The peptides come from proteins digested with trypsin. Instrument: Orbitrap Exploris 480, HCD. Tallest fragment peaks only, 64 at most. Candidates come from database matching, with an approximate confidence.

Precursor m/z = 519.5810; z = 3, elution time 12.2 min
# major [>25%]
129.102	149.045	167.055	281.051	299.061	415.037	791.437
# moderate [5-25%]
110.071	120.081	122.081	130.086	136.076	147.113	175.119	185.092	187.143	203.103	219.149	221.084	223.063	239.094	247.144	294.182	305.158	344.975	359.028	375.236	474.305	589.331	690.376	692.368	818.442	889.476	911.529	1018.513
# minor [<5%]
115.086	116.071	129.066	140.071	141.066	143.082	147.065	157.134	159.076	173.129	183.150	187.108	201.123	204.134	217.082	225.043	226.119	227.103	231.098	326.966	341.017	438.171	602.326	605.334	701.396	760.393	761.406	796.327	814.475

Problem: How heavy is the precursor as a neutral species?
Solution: 1555.721 Da = 3 × (m/z − 1.00728).

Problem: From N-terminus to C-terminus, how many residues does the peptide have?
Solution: A total of 15 residues.

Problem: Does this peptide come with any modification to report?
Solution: No, none.

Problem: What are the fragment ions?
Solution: 175.119 is y1; 375.236 is y3; 474.305 is y4; 589.331 is y5; 690.376 is y6; 818.442 is y8; 889.476 is y9; 1018.513 is y10; 231.098 is b2; 796.327 is b8; 203.103 is a2; 110.071 is immonium H

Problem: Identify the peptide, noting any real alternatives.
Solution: TEGNHEAGATDVTVR [0.99]